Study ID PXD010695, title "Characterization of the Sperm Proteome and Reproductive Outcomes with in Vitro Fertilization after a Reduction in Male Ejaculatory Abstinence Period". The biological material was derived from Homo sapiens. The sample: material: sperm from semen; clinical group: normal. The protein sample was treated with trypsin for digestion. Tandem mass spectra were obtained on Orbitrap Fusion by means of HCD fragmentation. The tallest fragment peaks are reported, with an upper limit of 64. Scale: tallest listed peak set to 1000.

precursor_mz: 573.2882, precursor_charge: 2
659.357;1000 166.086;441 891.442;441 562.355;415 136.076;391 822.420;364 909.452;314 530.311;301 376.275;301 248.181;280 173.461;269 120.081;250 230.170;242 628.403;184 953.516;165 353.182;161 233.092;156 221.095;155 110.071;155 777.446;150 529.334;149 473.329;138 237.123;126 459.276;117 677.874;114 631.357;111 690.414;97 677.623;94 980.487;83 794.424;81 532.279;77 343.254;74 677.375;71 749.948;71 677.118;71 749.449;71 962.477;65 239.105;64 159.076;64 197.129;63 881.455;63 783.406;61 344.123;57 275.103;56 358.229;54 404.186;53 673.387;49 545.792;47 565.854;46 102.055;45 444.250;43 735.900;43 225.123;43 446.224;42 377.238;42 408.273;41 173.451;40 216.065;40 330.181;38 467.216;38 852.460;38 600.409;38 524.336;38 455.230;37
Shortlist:
1) (tmt)-QTAEYSAF (99%)
PTMs: a TMT 6/10/11-plex tag on the N-terminus; Share of listed intensity explained: 50%; Cleavages seen: 7 of 7; Source protein: Outer dense fiber protein 2 (ODF2, Q5BJF6); Residues: 497-504; Taxon: Homo sapiens; Measured neutral mass: 1144.562 Da; Specificity: one end was not made by the enzyme
Fragment matches: immonium E = 102.06 | immonium F = 120.08 | immonium Y = 136.08 | SA internal = 159.08 | y1 = 166.09 | tag ion = 230.17 | y2 = 237.12 | b1 = 358.23 | b2 = 459.28 | b3 = 530.31 | a4 = 631.36 | b4 = 659.36 | a5 = 794.42 | b5 = 822.42 | a6 = 881.46 | b6-H2O = 891.44 | b6 = 909.45 | b7-H2O = 962.48 | b7 = 980.49